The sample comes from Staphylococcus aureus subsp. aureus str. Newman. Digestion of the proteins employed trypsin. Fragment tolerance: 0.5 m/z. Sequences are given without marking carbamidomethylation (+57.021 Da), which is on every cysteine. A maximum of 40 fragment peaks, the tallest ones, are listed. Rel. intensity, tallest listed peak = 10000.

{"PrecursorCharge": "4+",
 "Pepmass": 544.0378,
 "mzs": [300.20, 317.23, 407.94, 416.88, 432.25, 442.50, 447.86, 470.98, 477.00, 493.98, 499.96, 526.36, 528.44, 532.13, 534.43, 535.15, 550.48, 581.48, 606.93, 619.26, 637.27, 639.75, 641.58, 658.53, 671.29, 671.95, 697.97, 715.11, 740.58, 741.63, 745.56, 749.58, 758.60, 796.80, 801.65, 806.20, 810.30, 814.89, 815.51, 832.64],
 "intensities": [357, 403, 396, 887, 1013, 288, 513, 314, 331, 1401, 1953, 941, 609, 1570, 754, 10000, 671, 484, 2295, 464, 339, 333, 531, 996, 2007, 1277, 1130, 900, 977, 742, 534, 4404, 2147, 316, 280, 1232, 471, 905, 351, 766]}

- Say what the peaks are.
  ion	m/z
y3	317.23
y4	432.25
y6	658.53
y7	745.56
y8	832.64
y8++	416.88
b5	581.48
b9++	550.48
b10++	606.93
b11++	671.29
b12++	715.11
b13++	758.60
b14++	814.89
y5-NH3	528.44
b13-H2O++	749.58
b14-H2O++	806.20

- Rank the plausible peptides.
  {"AKHPFEQFNLESSLIDAVK": "99%"}

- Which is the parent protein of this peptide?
  DEAD-box ATP-dependent RNA helicase CshB (cshB, A0A0H3KGR0), residues 2 to 20.

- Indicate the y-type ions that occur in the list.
  y3, y4, y6, y7 and y8.

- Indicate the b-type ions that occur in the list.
  b5, b9, b10, b11, b12, b13 and b14.